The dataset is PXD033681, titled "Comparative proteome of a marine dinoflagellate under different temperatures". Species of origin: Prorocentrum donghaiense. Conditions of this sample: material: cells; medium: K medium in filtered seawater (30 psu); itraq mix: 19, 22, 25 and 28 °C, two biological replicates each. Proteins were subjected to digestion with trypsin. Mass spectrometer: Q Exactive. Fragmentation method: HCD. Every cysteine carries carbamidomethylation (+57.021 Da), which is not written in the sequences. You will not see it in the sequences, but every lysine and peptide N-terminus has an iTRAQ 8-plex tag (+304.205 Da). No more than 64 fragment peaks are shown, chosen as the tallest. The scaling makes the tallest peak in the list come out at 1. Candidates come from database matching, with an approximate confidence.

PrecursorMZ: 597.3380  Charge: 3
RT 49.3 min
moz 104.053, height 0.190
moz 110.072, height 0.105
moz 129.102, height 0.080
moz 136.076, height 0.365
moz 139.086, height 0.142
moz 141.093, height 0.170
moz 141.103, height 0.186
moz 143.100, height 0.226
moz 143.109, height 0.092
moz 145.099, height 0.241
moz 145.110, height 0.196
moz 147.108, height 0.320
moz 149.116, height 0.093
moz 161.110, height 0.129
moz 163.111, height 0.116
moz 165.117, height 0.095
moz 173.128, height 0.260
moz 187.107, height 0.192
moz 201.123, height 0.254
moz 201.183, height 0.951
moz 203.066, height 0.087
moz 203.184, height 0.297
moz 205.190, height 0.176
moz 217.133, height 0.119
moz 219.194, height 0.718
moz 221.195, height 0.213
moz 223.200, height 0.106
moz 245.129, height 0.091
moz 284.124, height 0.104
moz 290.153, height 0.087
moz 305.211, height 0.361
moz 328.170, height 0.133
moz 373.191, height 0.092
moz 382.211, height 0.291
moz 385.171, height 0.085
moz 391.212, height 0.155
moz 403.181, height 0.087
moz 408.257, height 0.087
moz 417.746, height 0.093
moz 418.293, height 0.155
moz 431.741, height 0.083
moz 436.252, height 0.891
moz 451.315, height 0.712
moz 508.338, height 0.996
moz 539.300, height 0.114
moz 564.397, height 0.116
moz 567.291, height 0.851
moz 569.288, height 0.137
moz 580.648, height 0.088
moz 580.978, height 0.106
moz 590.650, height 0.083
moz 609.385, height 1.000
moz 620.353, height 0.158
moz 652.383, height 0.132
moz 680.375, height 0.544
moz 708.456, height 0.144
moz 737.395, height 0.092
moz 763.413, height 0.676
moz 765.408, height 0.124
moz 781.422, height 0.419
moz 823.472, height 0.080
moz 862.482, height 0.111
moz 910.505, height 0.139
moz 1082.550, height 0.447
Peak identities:
609.385  y3
508.338  y2
436.252  b1
567.291  b2
451.315  y1
763.413  b4-H2O
680.375  b3
1082.550  b7
781.422  b4
305.211  whole tag
173.128  int. TV-CO
201.123  int. TV
187.107  int. VS
104.053  M immonium
708.456  y4
910.505  y6
652.383  a3
539.300  a2
862.482  b5-H2O
245.129  int. ML
203.066  int. SD
408.257  a1
403.181  int. TVSD
823.472  y5
Best hit: MMLTVSDVTGK (prob. 0.99)
Modified residues: only the fixed ones | Precursor mass error: -1.0 ppm